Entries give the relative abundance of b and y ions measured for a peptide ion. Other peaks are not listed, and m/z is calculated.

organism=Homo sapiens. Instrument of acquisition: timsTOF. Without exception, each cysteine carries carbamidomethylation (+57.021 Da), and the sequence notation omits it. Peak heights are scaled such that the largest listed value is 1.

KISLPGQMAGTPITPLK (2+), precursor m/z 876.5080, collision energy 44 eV
- 242.186 (1.000) (b2+)
- 357.250 (0.978) (y3+)
- 442.302 (0.891) (b4+)
- 458.297 (0.674) (y4+)
- 668.434 (0.457) (y6+)
- 826.503 (0.098) (y8+)
- 897.540 (0.967) (y9+)
- 983.534 (0.717) (b10+)
- 1156.639 (0.141) (y11+)
- 1213.661 (0.272) (y12+)
- 1294.719 (0.217) (b13+)
- 1310.714 (0.152) (y13+)
- 1395.766 (0.130) (b14+)
- 1510.830 (0.511) (y15+)

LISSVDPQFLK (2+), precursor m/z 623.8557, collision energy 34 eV
- 227.175 (0.257) (b2+)
- 314.207 (0.168) (b3+)
- 401.239 (0.079) (b4+)
- 407.265 (0.390) (y3+)
- 500.308 (0.091) (b5+)
- 535.324 (0.290) (y4+)
- 632.377 (1.000) (y5+)
- 747.404 (0.790) (y6+)
- 840.446 (0.166) (b8+)
- 846.472 (0.175) (y7+)
- 933.504 (0.404) (y8+)
- 987.515 (0.159) (b9+)
- 1020.536 (0.799) (y9+)
- 1133.620 (0.287) (y10+)

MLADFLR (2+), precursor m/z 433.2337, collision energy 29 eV
- 288.203 (0.449) (y2+)
- 435.271 (0.310) (y3+)
- 550.298 (0.113) (y4+)
- 621.336 (1.000) (y5+)
- 734.420 (0.235) (y6+)

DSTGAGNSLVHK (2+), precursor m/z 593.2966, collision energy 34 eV
- 284.172 (0.513) (y2+)
- 361.135 (0.558) (b4+)
- 496.324 (0.718) (y4+)
- 583.356 (0.173) (y5+)
- 690.269 (0.378) (b8+)
- 697.399 (0.263) (y6+)
- 754.421 (0.596) (y7+)
- 825.458 (0.603) (y8+)
- 882.479 (1.000) (y9+)
- 983.527 (0.128) (y10+)

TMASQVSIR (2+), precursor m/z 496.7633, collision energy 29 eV
- 233.095 (0.176) (b2+)
- 304.133 (0.736) (b3+)
- 375.235 (0.534) (y3+)
- 474.303 (1.000) (y4+)
- 519.223 (0.291) (b5+)
- 602.362 (0.209) (y5+)
- 689.394 (0.480) (y6+)
- 760.431 (0.858) (y7+)
- 891.472 (0.365) (y8+)

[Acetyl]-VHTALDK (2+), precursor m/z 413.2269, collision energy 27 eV
- 262.140 (1.000) (y2+)
- 375.224 (0.983) (y3+)
- 380.193 (0.462) (b3+)
- 446.261 (0.815) (y4+)
- 451.230 (0.378) (b4+)
- 564.314 (0.622) (b5+)
- 679.341 (0.756) (b6+)

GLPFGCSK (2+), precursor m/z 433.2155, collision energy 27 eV
- 234.145 (0.097) (y2+)
- 394.175 (0.251) (y3+)
- 451.197 (0.266) (y4+)
- 598.265 (1.000) (y5+)
- 695.318 (0.465) (y6+)
- 719.318 (0.061) (b7+)

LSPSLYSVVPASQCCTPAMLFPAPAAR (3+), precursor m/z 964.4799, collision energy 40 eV
- 291.672 (0.372) (y6++)
- 414.246 (0.509) (y4+)
- 487.268 (0.167) (y9++)
- 498.292 (0.350) (b5+)
- 571.313 (0.312) (y11++)
- 582.336 (1.000) (y6+)
- 621.837 (0.308) (y12++)
- 661.356 (0.205) (b6+)
- 729.404 (0.295) (y7+)
- 781.867 (0.316) (y14++)
- 842.488 (0.179) (y8+)
- 847.456 (0.261) (b8+)
- 889.413 (0.461) (y16++)
- 924.931 (0.231) (y17++)
- 946.524 (0.342) (b9+)
- 973.458 (0.461) (y18++)
- 973.529 (0.188) (y9+)
- 1022.992 (0.316) (y19++)
- 1141.619 (0.085) (y11+)
- 1242.666 (0.248) (y12+)
- 1402.697 (0.363) (y13+)
- 1562.728 (0.218) (y14+)

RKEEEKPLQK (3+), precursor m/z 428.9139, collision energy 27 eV
- 275.171 (1.000) (y2+)
- 285.203 (0.610) (b2+)
- 388.255 (0.374) (y3+)
- 400.717 (0.540) (b6++)
- 414.246 (0.535) (b3+)
- 449.243 (0.390) (b7++)
- 485.308 (0.128) (y4+)
- 505.785 (0.481) (b8++)
- 543.289 (0.444) (b4+)
- 569.814 (0.348) (b9++)
- 613.403 (0.208) (y5+)
- 672.331 (0.422) (b5+)
- 742.446 (0.444) (y6+)
- 800.426 (0.390) (b6+)
- 871.488 (0.369) (y7+)
- 1128.626 (0.134) (y9+)

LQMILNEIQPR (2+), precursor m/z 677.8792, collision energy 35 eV
- 242.150 (0.576) (b2+)
- 272.172 (0.485) (y2+)
- 373.190 (0.742) (b3+)
- 400.230 (0.818) (y3+)
- 486.274 (0.485) (b4+)
- 513.314 (1.000) (y4+)
- 599.359 (0.091) (b5+)
- 642.357 (0.159) (y5+)
- 713.401 (0.326) (b6+)
- 756.400 (0.394) (y6+)
- 842.444 (0.606) (b7+)
- 869.484 (0.909) (y7+)
- 982.568 (0.447) (y8+)
- 1113.609 (0.333) (y9+)

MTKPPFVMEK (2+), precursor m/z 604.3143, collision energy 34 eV
- 458.243 (0.811) (b4+)
- 506.264 (0.253) (y4+)
- 653.333 (0.295) (y5+)
- 702.364 (1.000) (b6+)
- 750.385 (0.863) (y6+)
- 847.438 (0.653) (y7+)